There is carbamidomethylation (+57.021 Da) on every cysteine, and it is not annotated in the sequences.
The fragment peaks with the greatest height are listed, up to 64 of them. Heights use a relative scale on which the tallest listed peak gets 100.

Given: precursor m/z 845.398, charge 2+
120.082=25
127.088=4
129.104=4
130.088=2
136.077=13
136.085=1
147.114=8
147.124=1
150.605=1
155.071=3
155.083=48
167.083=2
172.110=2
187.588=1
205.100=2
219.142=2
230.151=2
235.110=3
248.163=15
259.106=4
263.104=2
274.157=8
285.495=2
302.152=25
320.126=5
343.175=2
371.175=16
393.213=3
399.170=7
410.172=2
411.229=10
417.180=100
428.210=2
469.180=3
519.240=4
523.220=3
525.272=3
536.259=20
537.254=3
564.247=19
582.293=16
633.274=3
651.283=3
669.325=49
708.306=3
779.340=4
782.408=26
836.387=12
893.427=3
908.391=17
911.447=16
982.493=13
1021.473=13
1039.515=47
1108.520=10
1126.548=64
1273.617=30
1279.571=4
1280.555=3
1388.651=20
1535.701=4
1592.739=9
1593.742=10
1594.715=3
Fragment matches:
147.114 y1
248.163 y2
411.229 y3
525.272 y4
582.293 y5
669.325 y6
782.408 y7
911.447 y8
982.493 y9
1039.515 y10
1126.548 y11
1273.617 y12
1388.651 y13
1535.701 y14
1592.739 y15
155.083 b2
302.152 b3
417.180 b4
564.247 b5
651.283 b6
708.306 b7
779.340 b8
908.391 b9
1021.473 b10
1279.571 b13
129.104 y1-H2O
130.088 y1-NH3
230.151 y2-H2O
393.213 y3-H2O
399.170 b4-H2O
633.274 b6-H2O
127.088 a2
274.157 a3
536.259 a5
836.387 parent-H2O++
205.100 int. GF
235.110 int. FS
259.106 int. SGN
263.104 int. FD
320.126 int. GFD
410.172 int. FDF
120.082 imm. F
136.077 imm. Y
1593.742 y15 iso1
Candidate peptides:
1) PGFDFSGAEISGNYTK, 99%
Mods: none | Calculated mass: 1688.7682 Da | Protein: NudC domain-containing protein 2 (NUDCD2, Q8WVJ2) | Location: 132-147 | Protein's organism: Homo sapiens | Measured neutral mass: 1688.781 Da | Stretches of unproven order: none

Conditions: The sample was obtained from Homo sapiens. The peptide ions were fragmented by HCD.